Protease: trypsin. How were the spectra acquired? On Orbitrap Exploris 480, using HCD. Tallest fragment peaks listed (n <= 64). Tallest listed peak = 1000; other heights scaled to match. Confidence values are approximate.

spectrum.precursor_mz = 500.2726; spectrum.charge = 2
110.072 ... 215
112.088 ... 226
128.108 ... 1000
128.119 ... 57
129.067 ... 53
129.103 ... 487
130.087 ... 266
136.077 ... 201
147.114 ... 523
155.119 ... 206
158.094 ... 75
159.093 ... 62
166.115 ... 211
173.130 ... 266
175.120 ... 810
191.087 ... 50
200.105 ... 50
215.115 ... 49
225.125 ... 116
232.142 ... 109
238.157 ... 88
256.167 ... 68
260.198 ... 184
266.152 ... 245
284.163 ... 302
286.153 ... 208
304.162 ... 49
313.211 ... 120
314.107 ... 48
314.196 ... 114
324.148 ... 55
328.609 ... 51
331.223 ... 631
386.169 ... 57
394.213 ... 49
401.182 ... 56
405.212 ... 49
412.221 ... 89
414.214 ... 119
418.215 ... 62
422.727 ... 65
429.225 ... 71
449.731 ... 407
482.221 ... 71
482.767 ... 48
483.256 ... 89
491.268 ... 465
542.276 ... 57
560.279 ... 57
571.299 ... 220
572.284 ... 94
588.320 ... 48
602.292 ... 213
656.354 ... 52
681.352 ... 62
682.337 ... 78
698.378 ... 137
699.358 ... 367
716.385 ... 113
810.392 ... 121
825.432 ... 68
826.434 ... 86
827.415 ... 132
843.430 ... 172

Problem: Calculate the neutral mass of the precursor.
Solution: 998.531 Da, where the mass equals 2 times (m/z − 1.00728).

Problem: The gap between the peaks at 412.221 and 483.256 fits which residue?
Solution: Observed difference: 71.035. Matching residue: alanine (A). Residue mass: 71.037.

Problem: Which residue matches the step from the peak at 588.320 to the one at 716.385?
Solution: The two peaks differ by 128.065; this matches glutamine (Q), residue mass 128.059.

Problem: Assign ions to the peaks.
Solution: {"128.108": "a1", "175.120": "y1", "331.223": "y2", "491.268": "precursor-H2O(2+)", "699.358": "y6-NH3", "284.163": "b2", "266.152": "b2-H2O", "112.088": "immonium R-NH3", "571.299": "y5-NH3", "286.153": "y5-NH3(2+)", "698.378": "y6-H2O", "827.415": "y7-NH3", "313.211": "y2-H2O", "414.214": "y7-NH3(2+)", "314.196": "y2-NH3", "716.385": "y6", "483.256": "b4", "412.221": "b3", "826.434": "y7-H2O", "158.094": "y1-NH3", "429.225": "y3-NH3", "825.432": "b7", "256.167": "a2", "422.727": "y7(2+)", "386.169": "internal QAAD", "200.105": "internal QA", "394.213": "b3-H2O", "588.320": "y5"}

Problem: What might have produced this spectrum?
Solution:
1) (ac)-LQQAADRR, fairly high

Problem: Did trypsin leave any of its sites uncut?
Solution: 1, C-terminal to R7.

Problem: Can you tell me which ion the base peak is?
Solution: The ion observed at m/z 128.108 is a1. It represents the first residue (L), charge 1+, minus CO.

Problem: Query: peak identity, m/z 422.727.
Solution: The m/z 422.727 peak is y7(2+), meaning the last 7 residues (QQAADRR), charge 2+.

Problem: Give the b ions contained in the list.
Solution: b2, b3, b4 and b7.